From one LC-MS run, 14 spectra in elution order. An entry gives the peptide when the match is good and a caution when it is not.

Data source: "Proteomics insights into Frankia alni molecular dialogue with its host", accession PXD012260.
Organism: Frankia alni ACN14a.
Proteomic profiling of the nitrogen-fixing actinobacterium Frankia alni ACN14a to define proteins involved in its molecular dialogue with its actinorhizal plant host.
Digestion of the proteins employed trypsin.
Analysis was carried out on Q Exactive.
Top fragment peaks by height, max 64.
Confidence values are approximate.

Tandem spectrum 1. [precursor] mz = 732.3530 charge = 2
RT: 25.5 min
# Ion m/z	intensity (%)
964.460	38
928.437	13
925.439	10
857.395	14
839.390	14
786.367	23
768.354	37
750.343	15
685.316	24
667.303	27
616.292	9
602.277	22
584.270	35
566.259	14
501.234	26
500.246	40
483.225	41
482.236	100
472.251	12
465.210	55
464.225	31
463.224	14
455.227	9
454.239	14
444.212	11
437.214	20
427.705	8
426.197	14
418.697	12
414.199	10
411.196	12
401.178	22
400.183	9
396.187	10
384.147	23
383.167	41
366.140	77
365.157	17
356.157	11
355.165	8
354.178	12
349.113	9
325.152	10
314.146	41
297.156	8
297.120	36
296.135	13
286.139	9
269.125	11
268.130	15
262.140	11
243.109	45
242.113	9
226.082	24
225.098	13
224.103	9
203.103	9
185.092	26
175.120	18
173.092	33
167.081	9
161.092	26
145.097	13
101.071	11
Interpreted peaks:
* 161.09 = y2 +AA
* 262.14 = y3 +T
* 964.46 = y11
* 243.11 = b2 +QN
* 314.15 = b3 +A
* 401.18 = b4 +S
* 500.25 = b5 +V
* 225.10 = b2-H2O
* 226.08 = b2-NH3
* 296.14 = b3-H2O
* 297.12 = b3-NH3
* 383.17 = b4-H2O
* 384.15 = b4-NH3
* 482.24 = b5-H2O
* 667.30 = b7-NH3
* 768.35 = b8-NH3
* 925.44 = b10-H2O
* 101.07 = a1
* 472.25 = a5
* 145.10 = int. TA-CO
* 167.08 = int. PS-H2O
* 173.09 = int. TA
* 185.09 = int. PS
* 203.10 = int. TT
* 268.13 = int. PST-H2O
* 286.14 = int. PST
* 444.21 = int. PSTSA
* 501.23 = int. PSTSAG
First choice: QNASVPSTSAGTTTAA (0.90)

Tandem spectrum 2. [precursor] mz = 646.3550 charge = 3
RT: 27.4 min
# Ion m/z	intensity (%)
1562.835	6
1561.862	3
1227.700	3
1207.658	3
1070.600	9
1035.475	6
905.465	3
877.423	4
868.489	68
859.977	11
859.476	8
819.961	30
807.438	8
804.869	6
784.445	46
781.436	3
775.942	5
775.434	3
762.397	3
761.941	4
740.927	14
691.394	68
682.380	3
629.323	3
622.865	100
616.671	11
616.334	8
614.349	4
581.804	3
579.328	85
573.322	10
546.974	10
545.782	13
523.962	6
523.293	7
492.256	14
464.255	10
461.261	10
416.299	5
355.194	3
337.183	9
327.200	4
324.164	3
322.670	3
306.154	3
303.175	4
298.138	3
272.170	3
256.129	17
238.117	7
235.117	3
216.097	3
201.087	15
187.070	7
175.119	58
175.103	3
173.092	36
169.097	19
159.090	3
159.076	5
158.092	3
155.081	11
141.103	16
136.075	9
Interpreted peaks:
* 175.12 = y1 +R
* 622.87 = y11++
* 691.39 = y12++ +H
* 740.93 = y13++ +V
* 784.45 = y14++ +S
* 819.96 = y15++ +A
* 546.97 = y15+++
* 868.49 = y16++ +P
* 579.33 = y16+++
* 201.09 = b2 +AE
* 298.14 = b3 +P
* 158.09 = y1-NH3
* 1227.70 = y11-NH3
* 614.35 = y11-NH3++
* 775.43 = y14-H2O++
* 859.48 = y16-H2O++
* 859.98 = y16-NH3++
* 173.09 = a2
* 141.10 = int. PA-CO
* 155.08 = int. PG
* 159.08 = int. AS
* 169.10 = int. PA
* 235.12 = int. HP
* 238.12 = int. PAS-H2O
* 256.13 = int. PAS
* 306.15 = int. HPA
* 324.16 = int. SVH
* 492.26 = int. PASVH
* 775.94 = y14-H2O++ isotope
First choice: AEPASVHPALRPGLHLDR as its M+1 isotope (0.90)

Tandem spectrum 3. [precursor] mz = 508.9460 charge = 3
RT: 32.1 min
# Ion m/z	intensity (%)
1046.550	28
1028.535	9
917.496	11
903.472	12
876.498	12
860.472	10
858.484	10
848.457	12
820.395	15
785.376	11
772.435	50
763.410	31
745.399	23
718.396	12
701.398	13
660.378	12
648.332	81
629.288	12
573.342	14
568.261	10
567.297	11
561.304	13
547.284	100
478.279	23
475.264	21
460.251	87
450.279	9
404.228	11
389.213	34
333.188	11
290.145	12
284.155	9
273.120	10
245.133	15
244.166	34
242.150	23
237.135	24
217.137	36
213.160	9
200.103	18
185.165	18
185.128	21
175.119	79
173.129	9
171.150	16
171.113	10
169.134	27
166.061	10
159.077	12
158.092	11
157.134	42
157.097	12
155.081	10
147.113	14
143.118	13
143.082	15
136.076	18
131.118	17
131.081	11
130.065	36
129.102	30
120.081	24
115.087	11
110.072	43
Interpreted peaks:
* 175.12 = y1 +R
* 290.15 = y2 +D
* 389.21 = y3 +V
* 460.25 = y4 +A
* 547.28 = y5 +S
* 648.33 = y6 +T
* 848.46 = y8 +SI
* 1046.55 = y10 +PT
* 242.15 = b2 +LQ
* 478.28 = b4 +VH
* 763.41 = b7 +PTS
* 876.50 = b8 +I
* 158.09 = y1-NH3
* 273.12 = y2-NH3
* 1028.54 = y10-H2O
* 745.40 = b7-H2O
* 858.48 = b8-H2O
* 131.08 = int. SA-CO
* 143.12 = int. AV-CO
* 159.08 = int. SA
* 171.11 = int. AV
* 237.14 = int. VH
* 110.07 = imm H
First choice: LQVHPTSITSAVDR as its M+1 isotope (0.99)

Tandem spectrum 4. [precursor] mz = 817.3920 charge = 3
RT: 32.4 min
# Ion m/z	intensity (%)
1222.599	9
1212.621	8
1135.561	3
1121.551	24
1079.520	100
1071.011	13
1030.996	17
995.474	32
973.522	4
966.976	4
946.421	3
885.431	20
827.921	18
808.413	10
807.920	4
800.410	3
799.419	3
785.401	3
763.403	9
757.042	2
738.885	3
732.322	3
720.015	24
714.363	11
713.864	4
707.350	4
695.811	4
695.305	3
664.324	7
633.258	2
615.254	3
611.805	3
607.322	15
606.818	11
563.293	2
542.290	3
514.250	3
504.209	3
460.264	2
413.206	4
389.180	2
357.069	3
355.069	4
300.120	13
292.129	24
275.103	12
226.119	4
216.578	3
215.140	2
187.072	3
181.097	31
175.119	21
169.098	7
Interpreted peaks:
* 175.12 = y1 +R
* 563.29 = y4 +PQY
* 542.29 = y9++
* 1212.62 = y10 +E
* 606.82 = y10++
* 664.32 = y11++ +D
* 713.86 = y12++ +V
* 763.40 = y13++ +V
* 827.92 = y14++ +E
* 885.43 = y15++ +D
* 966.98 = y16++ +Y
* 995.47 = y17++ +G
* 1031.00 = y18++ +A
* 1079.52 = y19++ +P
* 720.02 = y19+++
* 292.13 = b2 +YQ
* 389.18 = b3 +P
* 1071.01 = y19-NH3++
* 275.10 = b2-NH3
* 169.10 = int. PA
* 226.12 = int. QP
* 504.21 = int. PAGYD
* 607.32 = y10++ isotope
* 714.36 = y12++ isotope
First choice: YQPAGYDEVVDEHGAVRPQYR as its M+1 isotope (0.99)

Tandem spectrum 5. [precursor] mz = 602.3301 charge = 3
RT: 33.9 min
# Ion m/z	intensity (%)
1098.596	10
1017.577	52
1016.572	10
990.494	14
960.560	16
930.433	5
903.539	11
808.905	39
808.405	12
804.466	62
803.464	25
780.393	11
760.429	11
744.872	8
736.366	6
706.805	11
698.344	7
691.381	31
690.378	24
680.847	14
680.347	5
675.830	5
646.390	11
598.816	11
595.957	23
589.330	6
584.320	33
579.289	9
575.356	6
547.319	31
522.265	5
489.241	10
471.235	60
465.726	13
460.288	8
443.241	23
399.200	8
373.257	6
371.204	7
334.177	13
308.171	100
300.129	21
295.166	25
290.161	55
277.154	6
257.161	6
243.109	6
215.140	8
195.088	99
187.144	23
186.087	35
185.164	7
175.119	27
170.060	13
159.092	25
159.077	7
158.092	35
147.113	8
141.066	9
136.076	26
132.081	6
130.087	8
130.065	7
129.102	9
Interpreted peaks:
* 175.12 = y1 +R
* 460.29 = y4 +TAL
* 547.32 = y5 +S
* 646.39 = y6 +V
* 760.43 = y7 +N
* 159.08 = b2 +TG
* 930.43 = b9
* 465.73 = b9++
* 522.27 = b10++ +L
* 579.29 = b11++ +N
* 158.09 = y1-NH3
* 141.07 = b2-H2O
First choice: TGPAHHLTDLNVSTALR as its M+2 isotope (0.85)

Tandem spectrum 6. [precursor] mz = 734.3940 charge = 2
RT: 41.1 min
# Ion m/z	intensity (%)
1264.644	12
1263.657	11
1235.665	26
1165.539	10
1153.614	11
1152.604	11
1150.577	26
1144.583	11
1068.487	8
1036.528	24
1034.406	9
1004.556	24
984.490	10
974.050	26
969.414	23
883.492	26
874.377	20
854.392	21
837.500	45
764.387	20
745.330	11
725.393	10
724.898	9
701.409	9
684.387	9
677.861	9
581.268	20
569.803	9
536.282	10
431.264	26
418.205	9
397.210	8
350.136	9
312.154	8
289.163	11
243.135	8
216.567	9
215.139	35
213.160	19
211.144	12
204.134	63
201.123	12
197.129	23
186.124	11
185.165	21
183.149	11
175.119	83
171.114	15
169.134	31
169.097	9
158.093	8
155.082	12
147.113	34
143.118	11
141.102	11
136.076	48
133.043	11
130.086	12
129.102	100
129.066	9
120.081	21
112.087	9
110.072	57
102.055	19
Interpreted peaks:
* 147.11 = y1 +K
* 204.13 = y2 +G
* 431.26 = y5 +GGI
* 984.49 = y10
* 701.41 = b6
* 1036.53 = b9 +YGD
* 1150.58 = b11 +GG
* 1263.66 = b12 +I
* 129.10 = y1-H2O
* 130.09 = y1-NH3
* 186.12 = y2-H2O
* 684.39 = b6-NH3
* 1235.67 = a12
* 724.90 = p-H2O++
* 725.39 = p-NH3++
* 112.09 = imm R-NH3
* 120.08 = imm F
* 136.08 = imm Y
First choice: RNVLAFYGDGGIGK as its M+1 isotope (0.90)

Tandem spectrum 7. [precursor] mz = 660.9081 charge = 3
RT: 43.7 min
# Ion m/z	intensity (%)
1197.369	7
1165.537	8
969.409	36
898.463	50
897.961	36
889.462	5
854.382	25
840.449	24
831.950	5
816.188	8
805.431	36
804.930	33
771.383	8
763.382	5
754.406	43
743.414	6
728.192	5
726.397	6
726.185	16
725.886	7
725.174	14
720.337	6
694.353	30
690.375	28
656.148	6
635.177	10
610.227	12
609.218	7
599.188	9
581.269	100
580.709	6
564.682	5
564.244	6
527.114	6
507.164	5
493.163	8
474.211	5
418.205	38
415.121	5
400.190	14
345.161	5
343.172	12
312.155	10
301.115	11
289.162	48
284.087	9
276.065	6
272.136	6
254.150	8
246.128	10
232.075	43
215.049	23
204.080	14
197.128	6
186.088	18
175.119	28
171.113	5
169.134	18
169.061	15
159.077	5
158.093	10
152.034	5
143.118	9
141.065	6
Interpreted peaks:
* 175.12 = y1 +R
* 289.16 = y3 +GG
* 418.21 = y4 +E
* 581.27 = y5 +Y
* 694.35 = y6 +I
* 854.38 = y7 +C[Carbamidomethyl]
* 969.41 = y8 +D
* 1165.54 = y10 +PV
* 232.08 = b2 +AC[Carbamidomethyl]
* 345.16 = b3 +I
* 816.19 = b6 +EE[Cation:Fe]C[Carbamidomethyl]
* 158.09 = y1-NH3
* 272.14 = y3-NH3
* 400.19 = y4-H2O
* 564.24 = y5-NH3
* 204.08 = a2
* 169.13 = int. PV-CO
* 197.13 = int. PV
* 276.07 = int. DC[Carbamidomethyl]
* 312.16 = int. PVD
First choice: AC[Carbamidomethyl]IEEC[Carbamidomethyl]PVDC[Carbamidomethyl]IYEGGR + an iron(III) ion in place of three protons (+52.911 Da) (site open) (0.90)

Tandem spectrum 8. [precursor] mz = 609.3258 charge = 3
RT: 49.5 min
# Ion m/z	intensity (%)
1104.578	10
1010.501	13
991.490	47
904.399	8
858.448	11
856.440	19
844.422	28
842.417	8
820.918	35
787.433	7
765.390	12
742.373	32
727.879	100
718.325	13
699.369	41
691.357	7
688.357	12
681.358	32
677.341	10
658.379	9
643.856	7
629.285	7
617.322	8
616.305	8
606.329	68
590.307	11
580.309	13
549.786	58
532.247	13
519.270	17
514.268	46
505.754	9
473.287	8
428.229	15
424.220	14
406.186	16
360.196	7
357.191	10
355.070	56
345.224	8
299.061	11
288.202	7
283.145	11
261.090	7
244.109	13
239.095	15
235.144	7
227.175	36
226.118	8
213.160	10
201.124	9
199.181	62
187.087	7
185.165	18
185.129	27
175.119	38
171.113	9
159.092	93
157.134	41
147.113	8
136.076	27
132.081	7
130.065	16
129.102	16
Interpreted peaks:
* 175.12 = y1 +R
* 616.31 = y5
* 514.27 = y9++
* 549.79 = y10++ +A
* 606.33 = y11++ +L
* 699.37 = y12++ +W
* 727.88 = y13++ +G
* 820.92 = y14++ +W
* 856.44 = y15++ +A
* 185.13 = b2 +LA
* 428.23 = b4 +WG
* 842.42 = y7-NH3
* 1010.50 = y9-NH3
* 505.75 = y9-NH3++
* 157.13 = a2
* 226.12 = int. PQ
* 244.11 = int. WG
* 357.19 = int. GWL
* 159.09 = imm W
First choice: LAWGWLAPASRPQSER as its M+1 isotope (0.99)

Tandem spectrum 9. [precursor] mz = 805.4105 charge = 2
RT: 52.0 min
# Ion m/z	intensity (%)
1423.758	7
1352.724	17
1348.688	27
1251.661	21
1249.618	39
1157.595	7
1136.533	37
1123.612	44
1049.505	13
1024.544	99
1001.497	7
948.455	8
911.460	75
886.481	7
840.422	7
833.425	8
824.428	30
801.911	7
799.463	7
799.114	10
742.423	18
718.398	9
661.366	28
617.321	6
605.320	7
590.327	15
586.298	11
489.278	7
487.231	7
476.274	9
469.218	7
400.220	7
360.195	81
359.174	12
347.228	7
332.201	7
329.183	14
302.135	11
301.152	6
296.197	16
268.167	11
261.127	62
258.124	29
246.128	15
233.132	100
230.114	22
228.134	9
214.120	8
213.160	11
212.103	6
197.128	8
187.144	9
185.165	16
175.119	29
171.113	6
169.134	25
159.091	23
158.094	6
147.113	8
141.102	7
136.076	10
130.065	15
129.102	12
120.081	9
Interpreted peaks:
* 147.11 = y1 +K
* 347.23 = y3 +SI
* 476.27 = y4 +E
* 605.32 = y5 +E
* 718.40 = y6 +L
* 833.43 = y7 +D
* 948.46 = y8 +D
* 1049.51 = y9 +T
* 1136.53 = y10 +S
* 1249.62 = y11 +L
* 1348.69 = y12 +V
* 261.13 = b2 +M[Oxidation]I
* 360.20 = b3 +V
* 661.37 = b6 +LST
* 129.10 = y1-H2O
* 197.13 = b2-CH4SO
* 296.20 = b3-CH4SO
* 233.13 = a2
* 332.20 = a3
First choice: M[Oxidation]IVLSTDDLEESIK as its M+1 isotope (0.99)

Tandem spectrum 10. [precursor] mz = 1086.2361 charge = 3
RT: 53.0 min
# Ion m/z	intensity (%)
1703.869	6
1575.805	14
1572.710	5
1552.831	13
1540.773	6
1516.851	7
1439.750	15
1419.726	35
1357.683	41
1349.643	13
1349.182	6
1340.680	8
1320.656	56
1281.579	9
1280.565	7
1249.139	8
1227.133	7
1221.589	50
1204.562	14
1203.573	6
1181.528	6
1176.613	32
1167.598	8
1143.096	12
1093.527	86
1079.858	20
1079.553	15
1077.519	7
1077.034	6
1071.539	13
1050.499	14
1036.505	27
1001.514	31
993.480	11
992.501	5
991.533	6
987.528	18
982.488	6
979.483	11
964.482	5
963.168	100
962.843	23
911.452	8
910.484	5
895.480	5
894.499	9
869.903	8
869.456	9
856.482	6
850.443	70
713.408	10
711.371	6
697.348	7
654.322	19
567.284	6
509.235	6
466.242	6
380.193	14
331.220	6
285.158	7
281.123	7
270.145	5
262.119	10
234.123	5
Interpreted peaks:
* 466.24 = y4
* 567.28 = y5 +T
* 654.32 = y6 +S
* 850.44 = y8 +PV
* 979.48 = y9 +E
* 1036.51 = y10 +G
* 1093.53 = y11 +G
* 1221.59 = y12 +Q
* 1320.66 = y13 +V
* 1419.73 = y14 +V
* 1575.81 = y16 +GV
* 1703.87 = y17 +Q
* 697.35 = b8
* 911.45 = b10 +DV
* 982.49 = b11 +A
* 1340.68 = b14 +KET
* 1439.75 = b15 +V
* 1552.83 = b16 +I
* 869.46 = b18++ +QG
* 1203.57 = y12-H2O
* 1204.56 = y12-NH3
* 281.12 = b4-H2O
* 380.19 = b5-H2O
* 509.24 = b6-H2O
* 964.48 = b11-H2O
* 711.37 = b15-H2O++
* 910.48 = b19-NH3++
* 285.16 = int. QGV
First choice: GGPSVEGIDVAKETVIQGVVVQGGEPVSTGYAR as its M+1 isotope (0.99)

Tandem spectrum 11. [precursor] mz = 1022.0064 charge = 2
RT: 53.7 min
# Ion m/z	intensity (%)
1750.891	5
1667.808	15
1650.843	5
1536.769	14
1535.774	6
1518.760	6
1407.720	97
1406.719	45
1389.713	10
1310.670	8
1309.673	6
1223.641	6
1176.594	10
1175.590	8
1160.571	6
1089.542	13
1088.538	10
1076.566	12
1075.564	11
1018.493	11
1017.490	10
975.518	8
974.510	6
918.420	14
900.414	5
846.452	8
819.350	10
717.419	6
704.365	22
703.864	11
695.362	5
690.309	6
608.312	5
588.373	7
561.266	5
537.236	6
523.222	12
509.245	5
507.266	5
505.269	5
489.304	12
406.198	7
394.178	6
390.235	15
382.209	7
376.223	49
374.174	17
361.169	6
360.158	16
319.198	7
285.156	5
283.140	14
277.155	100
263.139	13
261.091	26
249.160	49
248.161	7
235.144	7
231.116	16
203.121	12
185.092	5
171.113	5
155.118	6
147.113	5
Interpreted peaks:
* 147.11 = y1 +K
* 248.16 = y2 +T
* 319.20 = y3 +A
* 390.24 = y4 +A
* 489.30 = y5 +V
* 588.37 = y6 +V
* 717.42 = y7 +E
* 846.45 = y8 +E
* 975.52 = y9 +Q[Deamidated]
* 1076.57 = y10 +T
* 1310.67 = y12 +SF
* 1407.72 = y13 +P
* 704.37 = y13++
* 1536.77 = y14 +E
* 1667.81 = y15 +M
* 277.16 = b2 +IY
* 376.22 = b3 +V
* 507.27 = b4 +M
* 1389.71 = y13-H2O
* 695.36 = y13-H2O++
* 1518.76 = y14-H2O
* 249.16 = a2
* 171.11 = int. VA
* 185.09 = int. PS
* 203.12 = int. VM-CO
* 231.12 = int. VM
* 235.14 = int. YV-CO
* 261.09 = int. ME
* 263.14 = int. YV
* 360.16 = int. VME
* 394.18 = int. YVM
* 523.22 = int. YVME
First choice: IYVMEPSFTQ[Deamidated]EEVVAATK (0.80); or IYVMEPSFTQEEVVAATK as its M+1 isotope (0.10)
A deamidated peptide is hard to tell from a heavier isotope of the unmodified one.

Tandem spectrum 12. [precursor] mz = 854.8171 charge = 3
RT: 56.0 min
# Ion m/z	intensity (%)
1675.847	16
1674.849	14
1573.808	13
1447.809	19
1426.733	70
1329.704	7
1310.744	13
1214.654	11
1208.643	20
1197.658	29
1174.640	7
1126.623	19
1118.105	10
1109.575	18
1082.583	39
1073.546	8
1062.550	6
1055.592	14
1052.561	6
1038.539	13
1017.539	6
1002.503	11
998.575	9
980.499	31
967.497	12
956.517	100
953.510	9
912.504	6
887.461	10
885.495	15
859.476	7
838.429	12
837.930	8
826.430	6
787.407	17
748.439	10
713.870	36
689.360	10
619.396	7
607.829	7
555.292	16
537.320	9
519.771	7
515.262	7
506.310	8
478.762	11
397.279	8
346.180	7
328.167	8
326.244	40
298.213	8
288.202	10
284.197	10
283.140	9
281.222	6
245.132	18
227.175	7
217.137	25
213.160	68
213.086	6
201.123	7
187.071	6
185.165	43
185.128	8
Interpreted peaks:
* 288.20 = y2 +LR
* 689.36 = y6
* 859.48 = y8 +GL
* 956.52 = y9 +P
* 478.76 = y9++
* 1055.59 = y10 +V
* 1126.62 = y11 +A
* 1197.66 = y12 +A
* 1310.74 = y13 +L
* 1447.81 = y14 +H
* 1082.58 = y21++
* 1118.11 = y22++ +A
* 1174.64 = y23++ +L
* 213.16 = b2 +VL
* 326.24 = b3 +L
* 397.28 = b4 +A
* 185.17 = a2
* 185.13 = int. LA
* 201.12 = int. SI
* 227.18 = int. LL
* 283.14 = int. PGQ
* 298.21 = int. LLA
First choice: VLLAPGQFSSIHLAAVPGLGQSELR as its M+2 isotope (0.99)

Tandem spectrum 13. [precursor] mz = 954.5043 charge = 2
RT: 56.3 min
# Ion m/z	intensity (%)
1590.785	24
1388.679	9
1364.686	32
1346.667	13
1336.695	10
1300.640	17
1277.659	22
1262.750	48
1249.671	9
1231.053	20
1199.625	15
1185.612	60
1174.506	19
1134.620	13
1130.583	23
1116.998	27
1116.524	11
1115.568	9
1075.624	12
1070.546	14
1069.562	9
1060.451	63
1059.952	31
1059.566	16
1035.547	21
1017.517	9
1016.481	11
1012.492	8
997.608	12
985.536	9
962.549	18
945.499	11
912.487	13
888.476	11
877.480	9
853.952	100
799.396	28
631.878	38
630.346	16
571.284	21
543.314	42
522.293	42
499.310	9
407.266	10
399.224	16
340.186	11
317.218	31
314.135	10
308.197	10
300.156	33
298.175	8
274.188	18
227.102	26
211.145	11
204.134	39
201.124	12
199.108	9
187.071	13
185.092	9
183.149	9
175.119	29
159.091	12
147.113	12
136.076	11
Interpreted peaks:
* 147.11 = y1 +K
* 204.13 = y2 +G
* 317.22 = y3 +I
* 543.31 = y5 +PE
* 630.35 = y6 +S
* 571.28 = b5
* 799.40 = b7 +LD
* 912.49 = b8 +L
* 1130.58 = b10 +FA
* 1277.66 = b11 +F
* 1364.69 = b12 +S
* 1590.79 = b14 +PE
* 1346.67 = b12-H2O
* 1336.70 = a12
* 300.16 = int. IGE
* 314.14 = int. SPE
* 340.19 = int. PEI
First choice: RIGEDLDLFAFSPEIGK as its M+1 isotope (0.99)

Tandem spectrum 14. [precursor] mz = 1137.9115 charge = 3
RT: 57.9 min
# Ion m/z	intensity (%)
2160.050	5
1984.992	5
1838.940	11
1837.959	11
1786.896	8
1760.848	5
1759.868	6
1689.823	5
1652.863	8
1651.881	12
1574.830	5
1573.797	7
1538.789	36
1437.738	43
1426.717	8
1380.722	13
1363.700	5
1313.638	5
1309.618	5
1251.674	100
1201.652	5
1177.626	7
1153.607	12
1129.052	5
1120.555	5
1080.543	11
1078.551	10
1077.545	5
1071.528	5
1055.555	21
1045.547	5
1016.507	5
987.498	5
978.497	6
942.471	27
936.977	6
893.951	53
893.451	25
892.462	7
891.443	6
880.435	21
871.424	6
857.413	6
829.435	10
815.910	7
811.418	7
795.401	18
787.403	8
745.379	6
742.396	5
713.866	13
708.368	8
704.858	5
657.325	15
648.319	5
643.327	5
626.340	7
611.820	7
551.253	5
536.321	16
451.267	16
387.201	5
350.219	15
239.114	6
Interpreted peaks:
* 536.32 = y4
* 708.37 = y6 +GD
* 795.40 = y7 +S
* 942.47 = y8 +F
* 1055.56 = y9 +L
* 1251.67 = y11 +PV
* 626.34 = y11++
* 1380.72 = y12 +E
* 1437.74 = y13 +G
* 1538.79 = y14 +T
* 1651.88 = y15 +L
* 1837.96 = y17 +GE
* 1984.99 = y18 +F
* 350.22 = b3 +VLH
* 451.27 = b4 +T
* 742.40 = b7 +PGH
* 829.44 = b8 +S
* 1153.61 = b12
* 1313.64 = b13 +C[Carbamidomethyl]
* 657.33 = b13++
* 1426.72 = b14 +L
* 713.87 = b14++
* 1573.80 = b15 +F
* 787.40 = b15++
* 815.91 = b16++ +G
* 1759.87 = b17 +E
* 880.44 = b17++
* 936.98 = b18++ +L
* 987.50 = b19++ +T
* 2160.05 = b21 +GE
* 1080.54 = b21++
* 1129.05 = b22++ +P
* 1363.70 = y12-NH3
* 1120.56 = y20-H2O++
* 811.42 = b8-H2O
* 648.32 = b13-H2O++
* 704.86 = b14-H2O++
* 871.42 = b17-H2O++
* 978.50 = b19-H2O++
* 1071.53 = b21-H2O++
* 239.11 = int. HT
First choice: VLHTPGHSPGGIC[Carbamidomethyl]LFGELTGEPVLFSGDTLFR as its M+1 isotope (0.99)